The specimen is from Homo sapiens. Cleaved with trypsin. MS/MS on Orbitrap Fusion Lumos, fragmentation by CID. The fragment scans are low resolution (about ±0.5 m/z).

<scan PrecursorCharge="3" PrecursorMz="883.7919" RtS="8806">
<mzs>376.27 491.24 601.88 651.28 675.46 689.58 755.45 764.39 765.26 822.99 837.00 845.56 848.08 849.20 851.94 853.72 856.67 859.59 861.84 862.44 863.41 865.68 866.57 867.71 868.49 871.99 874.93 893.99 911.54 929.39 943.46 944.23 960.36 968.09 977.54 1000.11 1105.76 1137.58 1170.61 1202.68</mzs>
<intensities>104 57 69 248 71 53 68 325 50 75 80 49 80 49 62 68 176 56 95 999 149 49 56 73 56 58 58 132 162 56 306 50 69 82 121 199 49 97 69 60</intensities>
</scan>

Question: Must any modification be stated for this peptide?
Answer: Yes. The peptide carries the following: a TMT 6/10/11-plex tag on the N-terminus, oxidation on M10, carbamidomethylation on C11, carbamidomethylation on C16 and a TMT 6/10/11-plex tag on K18.

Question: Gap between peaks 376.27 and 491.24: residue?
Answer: Peak-to-peak difference 114.97; matches aspartate (D), residue mass 115.03.

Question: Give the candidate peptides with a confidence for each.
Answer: [TMT6plex]-TRPTALFSVM[Oxidation]C[Carbamidomethyl]YNVLC[Carbamidomethyl]DK[TMT6plex]
Posterior probability: 0.99

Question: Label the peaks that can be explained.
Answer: 376.27 [y1]; 491.24 [y2]; 601.88 [b9²⁺]; 651.28 [y3]; 675.46 [b10²⁺]; 755.45 [b11²⁺]; 764.39 [y4]; 765.26 [y4+i]; 837.00 [b12²⁺]; 893.99 [b13²⁺]; 943.46 [b14²⁺]; 977.54 [y6]; 1000.11 [b15²⁺]; 1137.58 [b17²⁺]; 1202.68 [b9]

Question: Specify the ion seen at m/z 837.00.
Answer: m/z: 837.00 | Ion: b12²⁺ | Description: the first 12 residues (TRPTALFSVMCY), charge 2+

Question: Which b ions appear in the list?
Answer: b9, b10, b11, b12, b13, b14, b15 and b17.

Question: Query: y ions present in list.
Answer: y1, y2, y3, y4 and y6.

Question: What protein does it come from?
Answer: CCR4-NOT transcription complex subunit 6 (CNOT6, Q9ULM6), residues 183 to 200.